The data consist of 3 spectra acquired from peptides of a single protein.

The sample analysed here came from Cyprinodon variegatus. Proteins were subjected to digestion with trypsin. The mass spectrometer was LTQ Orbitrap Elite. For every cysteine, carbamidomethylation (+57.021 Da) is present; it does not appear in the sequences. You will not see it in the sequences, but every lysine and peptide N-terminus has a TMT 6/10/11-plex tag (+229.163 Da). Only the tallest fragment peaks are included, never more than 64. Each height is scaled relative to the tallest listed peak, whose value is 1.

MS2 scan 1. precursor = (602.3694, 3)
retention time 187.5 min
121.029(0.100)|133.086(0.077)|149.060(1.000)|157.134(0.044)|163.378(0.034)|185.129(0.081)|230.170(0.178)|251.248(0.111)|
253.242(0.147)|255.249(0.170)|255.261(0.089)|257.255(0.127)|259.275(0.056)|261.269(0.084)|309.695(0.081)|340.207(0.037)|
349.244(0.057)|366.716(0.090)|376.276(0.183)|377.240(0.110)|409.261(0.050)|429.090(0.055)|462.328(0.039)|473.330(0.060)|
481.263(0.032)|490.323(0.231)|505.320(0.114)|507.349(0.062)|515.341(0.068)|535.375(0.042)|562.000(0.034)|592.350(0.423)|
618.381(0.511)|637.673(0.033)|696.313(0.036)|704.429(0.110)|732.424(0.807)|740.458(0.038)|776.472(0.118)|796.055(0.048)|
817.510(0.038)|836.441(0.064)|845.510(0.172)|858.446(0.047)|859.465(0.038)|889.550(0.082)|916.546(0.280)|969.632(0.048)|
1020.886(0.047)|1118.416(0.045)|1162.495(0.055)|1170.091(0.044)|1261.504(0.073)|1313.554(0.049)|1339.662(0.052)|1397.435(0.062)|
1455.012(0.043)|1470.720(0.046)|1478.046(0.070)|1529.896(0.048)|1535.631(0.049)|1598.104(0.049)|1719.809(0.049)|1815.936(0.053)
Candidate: FLQNLALALSEK
Match probability: 99%
Peak annotations: internal-LA-28 = 157.134, internal-LA = 185.129, whole tag = 230.170, a1 = 349.244, y1 = 376.276, b1 = 377.240, a2 = 462.328, b2 = 490.323, y2 = 505.320, y3 = 592.350, b3 = 618.381, a4 = 704.429, b4 = 732.424, y5 = 776.472, a5 = 817.510, b5 = 845.510, y6 = 889.550, b6 = 916.546

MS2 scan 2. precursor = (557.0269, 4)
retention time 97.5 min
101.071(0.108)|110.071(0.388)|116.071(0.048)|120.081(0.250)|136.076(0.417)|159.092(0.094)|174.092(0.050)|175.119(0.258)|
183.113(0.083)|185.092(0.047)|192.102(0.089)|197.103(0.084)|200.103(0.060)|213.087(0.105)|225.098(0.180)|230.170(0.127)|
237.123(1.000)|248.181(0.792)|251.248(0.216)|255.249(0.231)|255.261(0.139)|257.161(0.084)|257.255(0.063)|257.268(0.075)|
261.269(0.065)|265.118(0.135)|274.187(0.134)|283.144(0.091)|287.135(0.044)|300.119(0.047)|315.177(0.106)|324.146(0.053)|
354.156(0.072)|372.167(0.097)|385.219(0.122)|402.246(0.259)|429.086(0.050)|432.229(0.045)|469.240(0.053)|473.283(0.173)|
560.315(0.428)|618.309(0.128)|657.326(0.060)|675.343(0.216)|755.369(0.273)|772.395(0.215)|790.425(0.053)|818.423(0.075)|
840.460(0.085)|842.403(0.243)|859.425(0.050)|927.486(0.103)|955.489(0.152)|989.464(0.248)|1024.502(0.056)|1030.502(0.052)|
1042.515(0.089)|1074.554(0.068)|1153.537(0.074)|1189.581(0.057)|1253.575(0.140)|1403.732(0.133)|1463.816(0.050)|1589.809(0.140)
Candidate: TYFSHWSDLSPDSAQVR
Match probability: 99%
Peak annotations: imm(Q) = 101.071, imm(H) = 110.071, imm(F) = 120.081, imm(Y) = 136.076, imm(W) = 159.092, y1 = 175.119, internal-SP = 185.092, internal-SH-28 = 197.103, internal-AQ = 200.103, internal-PD = 213.087, internal-SH = 225.098, whole tag = 230.170, y2-17 = 257.161, y2 = 274.187, internal-SAQ = 287.135, internal-SPD = 300.119, internal-HW = 324.146, internal-FSH-18 = 354.156, internal-FSH = 372.167, y3-17 = 385.219, y3 = 402.246, y4 = 473.283, y5 = 560.315, y6-18 = 657.326, y6 = 675.343, y7-17 = 755.369, y7 = 772.395, y8-17 = 842.403, y8 = 859.425, y9-17 = 955.489, b8 = 1253.575

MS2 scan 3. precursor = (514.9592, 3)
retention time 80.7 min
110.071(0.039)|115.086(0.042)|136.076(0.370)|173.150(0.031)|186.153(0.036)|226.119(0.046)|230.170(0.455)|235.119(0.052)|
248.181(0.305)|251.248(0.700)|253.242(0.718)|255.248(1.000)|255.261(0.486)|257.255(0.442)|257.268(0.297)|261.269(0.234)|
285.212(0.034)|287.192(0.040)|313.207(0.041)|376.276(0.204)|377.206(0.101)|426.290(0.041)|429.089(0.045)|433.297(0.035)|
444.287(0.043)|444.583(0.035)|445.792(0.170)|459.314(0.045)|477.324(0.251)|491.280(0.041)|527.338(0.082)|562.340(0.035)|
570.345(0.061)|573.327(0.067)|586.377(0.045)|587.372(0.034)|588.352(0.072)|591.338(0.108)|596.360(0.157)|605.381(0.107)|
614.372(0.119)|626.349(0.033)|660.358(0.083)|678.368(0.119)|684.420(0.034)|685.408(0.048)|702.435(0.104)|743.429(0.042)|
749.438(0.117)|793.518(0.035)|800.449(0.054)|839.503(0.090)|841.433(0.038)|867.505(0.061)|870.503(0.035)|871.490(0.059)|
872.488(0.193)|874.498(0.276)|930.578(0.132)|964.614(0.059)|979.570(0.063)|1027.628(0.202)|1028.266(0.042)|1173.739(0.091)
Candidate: M(ox)LTSYPQTK
Match probability: 99%
Peak annotations: imm(Y) = 136.076, whole tag = 230.170, y1 = 376.276, b1 = 377.206, b2-64 = 426.290, y2-18 = 459.314, y2 = 477.324, b3-64 = 527.338, b3-18 = 573.327, y3-18 = 587.372, y3-17 = 588.352, b3 = 591.338, y3 = 605.381, b4-64 = 614.372, b4-18 = 660.358, b4 = 678.368, y4-18 = 684.420, y4-17 = 685.408, y4 = 702.435, b5 = 841.433

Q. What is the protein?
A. Hemoglobin subunit alpha-A (A0A3Q2D3G2).

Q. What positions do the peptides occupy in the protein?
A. MLTSYPQTK (33-41), TYFSHWSDLSPDSAQVR (42-58), FLQNLALALSEK (130-141).

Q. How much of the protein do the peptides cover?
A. Coverage by residue: 38 of 143 (27%).